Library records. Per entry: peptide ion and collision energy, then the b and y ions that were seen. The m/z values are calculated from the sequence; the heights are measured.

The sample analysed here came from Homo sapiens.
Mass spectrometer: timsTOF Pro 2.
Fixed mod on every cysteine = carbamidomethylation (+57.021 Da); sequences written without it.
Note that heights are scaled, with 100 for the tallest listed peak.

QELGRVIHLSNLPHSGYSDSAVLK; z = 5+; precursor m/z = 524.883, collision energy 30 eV
259.1708	45	y_5(2+)
260.1969	51	y_2
359.2653	61	y_3
430.3024	100	y_4
467.2669	62	b_8(2+)
513.7587	69	y_10(2+)
517.3344	62	y_5
567.3250	49	b_10(2+)
624.3464	52	b_11(2+)
630.8146	26	y_12(2+)
632.3614	41	y_6
680.8884	65	b_12(2+)
683.3835	49	b_6
719.3934	71	y_7
787.8941	44	y_15(2+)
796.4676	67	b_7
841.4603	40	b_15(2+)
869.9710	33	b_16(2+)
882.4567	58	y_8
933.5265	47	b_8
939.4782	47	y_9
1026.5103	43	y_10
1046.6106	26	b_9
1052.5321	69	b_19(2+)
1163.5691	31	y_11
1260.6219	38	y_12
1360.7695	47	b_12

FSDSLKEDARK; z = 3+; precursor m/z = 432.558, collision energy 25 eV
374.2510	33	y_3
473.7694	83	y_8(2+)
489.2780	70	y_4
531.2829	71	y_9(2+)
574.7990	100	y_10(2+)
575.2804	62	b_10(2+)
618.3206	31	y_5
807.3883	5	b_7

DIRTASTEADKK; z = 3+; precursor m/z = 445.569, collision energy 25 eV
275.2078	34	y_2
385.2194	40	b_3
389.7007	15	y_7(2+)
461.2718	40	y_4
486.2671	42	b_4
553.7936	40	y_10(2+)
557.3042	4	b_5
590.3144	100	y_5
644.3362	56	b_6
691.3621	34	y_6
745.3839	42	b_7
778.3941	48	y_7
1060.4906	30	b_10

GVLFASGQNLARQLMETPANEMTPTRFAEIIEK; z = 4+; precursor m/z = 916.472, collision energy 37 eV
270.1812	72	b_3
417.2496	47	b_4
488.2867	39	b_5
575.3188	34	b_6
602.3402	54	y_10(2+)
607.8356	51	b_12(2+)
671.8649	67	b_13(2+)
718.3843	77	y_12(2+)
728.4070	48	b_14(2+)
760.3988	41	b_8
793.9272	56	b_15(2+)
858.4485	28	b_16(2+)
874.4418	17	b_9
908.9724	59	b_17(2+)
923.9720	50	y_16(2+)
974.4958	100	y_17(2+)
1039.0172	48	y_18(2+)
1058.5629	13	b_11
1104.5374	62	y_19(2+)
1214.6641	29	b_12
1225.1088	34	y_21(2+)
1304.7208	26	y_11
1455.8066	21	b_14

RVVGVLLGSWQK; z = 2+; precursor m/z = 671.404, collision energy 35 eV
275.1714	28	y_2
355.2452	19	b_3
461.2507	21	y_3
511.3351	40	b_5
548.2827	7	y_4
605.3042	28	y_5
624.4191	32	b_6
718.3882	17	y_6
737.5032	82	b_7
794.5247	17	b_8
831.4723	29	y_7
881.5567	100	b_9
1067.6360	43	b_10
1086.6306	24	y_10
1185.6990	11	y_11
1195.6946	22	b_11

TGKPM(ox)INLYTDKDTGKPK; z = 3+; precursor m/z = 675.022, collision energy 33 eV
244.1656	58	y_2
287.1714	46	b_3
384.2242	35	b_4
387.2294	81	y_7(2+)
444.7429	100	y_8(2+)
530.3297	62	y_5
644.3436	50	b_6
645.3566	28	y_6
747.3689	63	b_13(2+)
868.9480	59	y_15(2+)
871.4706	71	b_8
888.4785	52	y_8
890.4509	41	b_16(2+)
989.5262	66	y_9
1034.5339	32	b_9
1250.6085	46	b_11